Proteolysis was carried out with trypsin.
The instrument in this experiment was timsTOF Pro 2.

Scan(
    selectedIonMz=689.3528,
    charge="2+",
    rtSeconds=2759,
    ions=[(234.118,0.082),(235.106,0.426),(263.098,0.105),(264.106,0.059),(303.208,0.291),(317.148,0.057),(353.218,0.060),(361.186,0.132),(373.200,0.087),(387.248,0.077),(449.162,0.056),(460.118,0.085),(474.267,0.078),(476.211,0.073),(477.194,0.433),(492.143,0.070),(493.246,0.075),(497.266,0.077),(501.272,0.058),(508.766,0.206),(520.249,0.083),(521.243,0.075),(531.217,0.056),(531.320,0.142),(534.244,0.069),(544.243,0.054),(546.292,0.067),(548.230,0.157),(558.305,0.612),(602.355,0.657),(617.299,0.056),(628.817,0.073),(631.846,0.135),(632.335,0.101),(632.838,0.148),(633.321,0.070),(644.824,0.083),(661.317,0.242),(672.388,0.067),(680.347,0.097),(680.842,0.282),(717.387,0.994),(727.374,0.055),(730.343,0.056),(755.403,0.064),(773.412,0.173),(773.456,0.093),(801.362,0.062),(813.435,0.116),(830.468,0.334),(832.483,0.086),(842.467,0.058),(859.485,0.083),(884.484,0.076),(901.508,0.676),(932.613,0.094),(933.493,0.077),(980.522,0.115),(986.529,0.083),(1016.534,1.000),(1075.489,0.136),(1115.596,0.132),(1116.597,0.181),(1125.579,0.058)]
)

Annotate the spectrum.
y2 = 303.208 | y4 = 531.320 | y5 = 602.355 | y6 = 717.387 | y7 = 830.468 | y8 = 901.508 | y9 = 1016.534 | y9++ = 508.766 | y10 = 1115.596 | y10++ = 558.305 | y11++ = 631.846 | b2 = 263.098 | b4 = 477.194 | b5 = 548.230 | b6 = 661.317 | b10 = 1075.489 | y7-NH3 = 813.435 | y8-NH3 = 884.484 | b5-NH3 = 531.217 | a2 = 235.106 | a6 = 633.321 | precursor-H2O++ = 680.347 | precursor-NH3++ = 680.842 | y10 isotope = 1116.597

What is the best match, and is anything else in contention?
N(+0.98)FVDALDALDRK
Conf.: near certain

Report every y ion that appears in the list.
y2, y4, y5, y6, y7, y8, y9, y10 and y11.

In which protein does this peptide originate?
Portal protein (11, Q9B0B0), residues 314 to 325.

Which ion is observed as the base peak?
The ion observed at m/z 1016.534 is y9. It represents the last 9 residues (DALDALDRK), charge 1+.